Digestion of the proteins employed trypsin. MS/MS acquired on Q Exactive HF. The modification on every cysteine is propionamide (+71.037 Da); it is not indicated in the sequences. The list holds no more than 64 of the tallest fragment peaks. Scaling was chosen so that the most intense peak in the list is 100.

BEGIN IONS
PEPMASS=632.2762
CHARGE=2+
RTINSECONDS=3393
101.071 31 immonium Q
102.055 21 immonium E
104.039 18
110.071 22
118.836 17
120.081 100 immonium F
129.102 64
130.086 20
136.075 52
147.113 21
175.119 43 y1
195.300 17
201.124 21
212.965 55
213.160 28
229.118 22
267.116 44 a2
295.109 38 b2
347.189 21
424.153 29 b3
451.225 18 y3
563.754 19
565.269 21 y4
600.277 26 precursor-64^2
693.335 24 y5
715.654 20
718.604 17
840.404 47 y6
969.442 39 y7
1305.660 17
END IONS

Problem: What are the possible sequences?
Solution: {"M[Oxidation]FEFQNFER": 0.99}

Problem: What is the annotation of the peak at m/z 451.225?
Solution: Assignment for m/z 451.225: y3, i.e. the last 3 residues (FER), charge 1+.

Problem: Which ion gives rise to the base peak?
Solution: m/z 120.081 represents immonium F, namely the immonium ion of phenylalanine.

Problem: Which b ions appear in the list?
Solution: b2 and b3.

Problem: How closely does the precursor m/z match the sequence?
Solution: Taking 632.2768 as the calculated m/z, the error equals -0.9 ppm.